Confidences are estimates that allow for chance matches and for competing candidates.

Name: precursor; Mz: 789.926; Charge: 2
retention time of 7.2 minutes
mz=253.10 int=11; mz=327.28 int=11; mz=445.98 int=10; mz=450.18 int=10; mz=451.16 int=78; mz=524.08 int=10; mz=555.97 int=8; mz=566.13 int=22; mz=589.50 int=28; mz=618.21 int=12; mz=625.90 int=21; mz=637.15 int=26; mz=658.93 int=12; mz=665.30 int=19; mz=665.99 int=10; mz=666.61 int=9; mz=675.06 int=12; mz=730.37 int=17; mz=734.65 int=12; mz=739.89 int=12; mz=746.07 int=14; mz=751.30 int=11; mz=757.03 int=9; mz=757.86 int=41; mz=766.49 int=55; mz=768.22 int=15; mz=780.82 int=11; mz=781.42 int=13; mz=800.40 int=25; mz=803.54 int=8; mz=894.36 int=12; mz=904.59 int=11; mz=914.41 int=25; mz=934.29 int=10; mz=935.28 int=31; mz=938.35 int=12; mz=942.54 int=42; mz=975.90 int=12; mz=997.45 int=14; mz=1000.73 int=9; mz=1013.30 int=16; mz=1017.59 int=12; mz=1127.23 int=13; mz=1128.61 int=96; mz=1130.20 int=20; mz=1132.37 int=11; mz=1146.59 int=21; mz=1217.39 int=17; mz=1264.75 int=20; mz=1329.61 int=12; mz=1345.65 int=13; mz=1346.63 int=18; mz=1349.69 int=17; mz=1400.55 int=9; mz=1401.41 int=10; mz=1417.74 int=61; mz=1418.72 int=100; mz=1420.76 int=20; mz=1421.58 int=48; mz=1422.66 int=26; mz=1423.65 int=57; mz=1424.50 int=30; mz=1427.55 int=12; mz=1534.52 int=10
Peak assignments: 1128.61 [b(8)]; 451.16 [y(1)]; 942.54 [b(6)]; 637.15 [y(3)]; 800.40 [y(4)]; 566.13 [y(2)]; 1217.39 [y(8)]; 1013.30 [b(7)]; 780.82 [precursor-H2O^2+]
Putative IDs: {"(itraq8)-GGC(cam)SIYADK(itraq8)": "high, 99%"}
Monoisotopic mass: 1577.8333 Da
Explained intensity: 24%
Backbone bonds with an ion: 5 of 8
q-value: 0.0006
Species: Saccharomyces cerevisiae
Residues whose order the peaks leave open: G2-I5

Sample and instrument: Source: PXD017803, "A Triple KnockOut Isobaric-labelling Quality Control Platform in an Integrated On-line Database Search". The sample was taken from Saccharomyces cerevisiae. Peptides were produced with trypsin as the protease. Dissociation method: CID. Low-resolution MS/MS; allow 0.5 m/z on fragment masses.